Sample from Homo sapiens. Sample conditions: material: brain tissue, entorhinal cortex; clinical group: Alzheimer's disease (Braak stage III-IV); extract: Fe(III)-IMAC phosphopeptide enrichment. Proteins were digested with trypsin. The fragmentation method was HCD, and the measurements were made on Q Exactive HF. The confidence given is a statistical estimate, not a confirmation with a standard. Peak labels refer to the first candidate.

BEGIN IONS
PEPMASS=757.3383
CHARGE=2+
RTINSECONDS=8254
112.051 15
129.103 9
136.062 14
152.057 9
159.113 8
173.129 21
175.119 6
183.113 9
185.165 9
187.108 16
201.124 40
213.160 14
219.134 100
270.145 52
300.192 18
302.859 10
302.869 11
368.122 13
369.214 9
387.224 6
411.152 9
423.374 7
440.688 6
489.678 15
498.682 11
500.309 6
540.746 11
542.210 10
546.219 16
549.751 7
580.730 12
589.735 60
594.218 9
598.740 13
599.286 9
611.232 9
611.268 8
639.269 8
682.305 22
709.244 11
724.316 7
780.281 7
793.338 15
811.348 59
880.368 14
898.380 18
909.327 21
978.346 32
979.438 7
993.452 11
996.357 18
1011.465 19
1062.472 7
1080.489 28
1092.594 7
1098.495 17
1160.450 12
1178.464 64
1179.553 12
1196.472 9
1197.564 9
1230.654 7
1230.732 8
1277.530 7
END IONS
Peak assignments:
- y2 +LS, 219.13
- b3 +S(ph)LS, 368.12
- b5 +PE, 594.22
- b6 +D, 709.24
- b7 +A, 780.28
- b8 +E, 909.33
- b9 +S, 996.36
- b11 +LS, 1196.47
- y2-H2O, 201.12
- y3-H2O, 300.19
- y4-H2O, 387.22
- y5-H2O, 500.31
- b2-H3PO4, 183.11
- b3-H3PO4, 270.15
- b6-H3PO4, 611.27
- b7-H3PO4, 682.31
- b8-H3PO4, 811.35
- b9-H3PO4, 898.38
- b9-H2O, 978.35
- b10-H3PO4, 1011.47
- b11-H3PO4, 1098.50
- b11-H2O, 1178.46
- b12-H3PO4, 1197.56
- b12-H2O, 1277.53
- internal-SV-CO, 159.11
- internal-VL-CO, 185.17
- internal-SV, 187.11
- internal-VL, 213.16
- internal-PEDAE, 542.21
What it could be:
* S(ph)LSPEDAESLSVLS [fair, 75%]
* SLS(ph)PEDAESLSVLS [speculative, 25%]
Protein: Microtubule-associated protein 1A (MAP1A, P78559); Position in protein: 1144-1157